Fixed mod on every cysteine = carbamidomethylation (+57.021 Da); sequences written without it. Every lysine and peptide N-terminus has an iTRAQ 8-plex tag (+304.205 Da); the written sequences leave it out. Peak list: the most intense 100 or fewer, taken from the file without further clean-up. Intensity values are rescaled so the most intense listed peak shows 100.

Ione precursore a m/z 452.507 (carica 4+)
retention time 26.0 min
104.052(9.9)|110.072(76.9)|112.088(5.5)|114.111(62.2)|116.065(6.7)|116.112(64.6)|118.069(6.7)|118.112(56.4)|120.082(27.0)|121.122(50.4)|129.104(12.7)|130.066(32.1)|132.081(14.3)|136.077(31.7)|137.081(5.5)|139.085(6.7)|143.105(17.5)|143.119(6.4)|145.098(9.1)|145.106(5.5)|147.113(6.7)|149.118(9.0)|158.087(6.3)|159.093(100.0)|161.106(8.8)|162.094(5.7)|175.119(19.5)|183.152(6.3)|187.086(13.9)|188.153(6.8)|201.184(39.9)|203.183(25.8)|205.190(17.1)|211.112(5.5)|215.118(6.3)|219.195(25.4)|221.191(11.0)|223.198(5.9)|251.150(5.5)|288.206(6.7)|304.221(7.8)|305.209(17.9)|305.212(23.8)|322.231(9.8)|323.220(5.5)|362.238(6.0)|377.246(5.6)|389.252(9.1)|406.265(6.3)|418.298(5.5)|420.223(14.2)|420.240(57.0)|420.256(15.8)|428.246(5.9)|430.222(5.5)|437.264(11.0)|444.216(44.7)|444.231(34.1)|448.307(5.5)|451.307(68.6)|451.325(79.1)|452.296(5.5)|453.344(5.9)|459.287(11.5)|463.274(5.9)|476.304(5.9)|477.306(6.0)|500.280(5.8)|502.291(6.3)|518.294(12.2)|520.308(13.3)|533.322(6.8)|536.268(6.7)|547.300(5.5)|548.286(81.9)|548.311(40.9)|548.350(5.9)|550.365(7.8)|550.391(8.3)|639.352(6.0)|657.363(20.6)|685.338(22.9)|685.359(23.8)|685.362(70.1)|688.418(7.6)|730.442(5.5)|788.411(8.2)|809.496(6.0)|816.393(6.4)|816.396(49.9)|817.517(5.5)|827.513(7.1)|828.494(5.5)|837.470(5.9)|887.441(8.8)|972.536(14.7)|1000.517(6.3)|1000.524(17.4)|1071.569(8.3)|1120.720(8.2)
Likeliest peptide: DQHMAIAWVK
ID confidence: confident
Explained intensity: 38%; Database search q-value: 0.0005; From protein: Carboxylic ester hydrolase (CEL, A0ABI7Y7X0); Protein positions: 186-195; Observed mass: 1805.999 Da; Order not fixed by the main ion series: Q2-H3, V9-K10
Fragment annotation: 159.093 (W immonium), 110.072 (H immonium), 116.112 (reporter ion), 114.111 (reporter ion), 420.240 (b1), 118.112 (reporter ion), 121.122 (reporter ion), 816.396 (b4), 444.216 (b5^2+), 305.212 (intact tag), 685.359 (b3), 657.363 (a3), 520.308 (a2), 104.052 (M immonium), 887.441 (b5), 550.391 (y2), 1071.569 (b7), 1000.517 (b6), 463.274 (y9^3+)

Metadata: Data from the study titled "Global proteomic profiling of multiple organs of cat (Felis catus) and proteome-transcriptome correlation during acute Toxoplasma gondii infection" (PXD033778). In terms of species, the sample is from Felis catus. Sample conditions: time: 7 days post-infection. Peptides were generated by digestion with trypsin. The measurements were made on TripleTOF 5600.